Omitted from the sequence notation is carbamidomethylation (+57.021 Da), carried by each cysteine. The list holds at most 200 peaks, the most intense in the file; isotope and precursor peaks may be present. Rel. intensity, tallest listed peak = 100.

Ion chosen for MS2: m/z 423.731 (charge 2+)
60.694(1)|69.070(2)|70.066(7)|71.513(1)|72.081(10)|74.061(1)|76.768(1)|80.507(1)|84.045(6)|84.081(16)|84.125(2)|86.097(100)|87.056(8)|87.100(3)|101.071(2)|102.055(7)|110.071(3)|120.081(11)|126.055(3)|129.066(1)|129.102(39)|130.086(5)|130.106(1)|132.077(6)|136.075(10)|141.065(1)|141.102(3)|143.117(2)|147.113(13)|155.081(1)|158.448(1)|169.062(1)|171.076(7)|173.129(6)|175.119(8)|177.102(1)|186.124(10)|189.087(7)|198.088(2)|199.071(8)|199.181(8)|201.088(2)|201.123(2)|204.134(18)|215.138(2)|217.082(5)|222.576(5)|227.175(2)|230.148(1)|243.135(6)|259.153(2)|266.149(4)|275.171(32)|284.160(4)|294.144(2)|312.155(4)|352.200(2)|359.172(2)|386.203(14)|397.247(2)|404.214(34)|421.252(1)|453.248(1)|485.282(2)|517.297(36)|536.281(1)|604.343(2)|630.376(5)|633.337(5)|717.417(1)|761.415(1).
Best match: ESIIEAGK
Probability correct: 99%
Runners-up: none found
Modifications: none
Formula: C36H63N9O14
Calculated monoisotopic mass: 845.4494 Da
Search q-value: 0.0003
Stretches of unproven order: none
Peak identities: 147.11: y1; 204.13: y2; 275.17: y3; 404.21: y4; 517.30: y5; 259.15: y5(2+); 630.38: y6; 717.42: y7; 217.08: b2; 129.10: y1-H2O; 130.09: y1-NH3; 186.12: y2-H2O; 386.20: y4-H2O; 199.07: b2-H2O; 312.16: b3-H2O; 102.06: a1; 189.09: a2; 101.07: internal-AG-CO; 129.07: internal-AG; 173.13: internal-SI-CO; 199.18: internal-II-CO; 201.09: internal-EA; 201.12: internal-SI; 215.14: internal-IE-CO; 227.18: internal-II; 243.14: internal-IE; 84.05: E-H2O immonium; 84.08: K-NH3 immonium; 86.10: L/I immonium; 87.10: L/I immonium iso1; 130.11: y1-H2O iso1

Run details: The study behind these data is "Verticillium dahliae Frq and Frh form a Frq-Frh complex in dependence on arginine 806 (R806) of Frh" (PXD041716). The analysed material came from Verticillium dahliae JR2. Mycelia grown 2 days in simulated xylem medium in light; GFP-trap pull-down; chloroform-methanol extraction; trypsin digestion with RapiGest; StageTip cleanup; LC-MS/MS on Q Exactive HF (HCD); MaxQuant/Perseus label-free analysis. Conditions of this sample: strain: JR2; material: mycelium; medium: simulated xylem medium; time: 2 days; extract: GFP pull-down eluate. Digestion protease: trypsin. The peptides were measured on Q Exactive HF. The peak lists were processed by MaxQuant, which moves fragments of known charge to their 1+ m/z.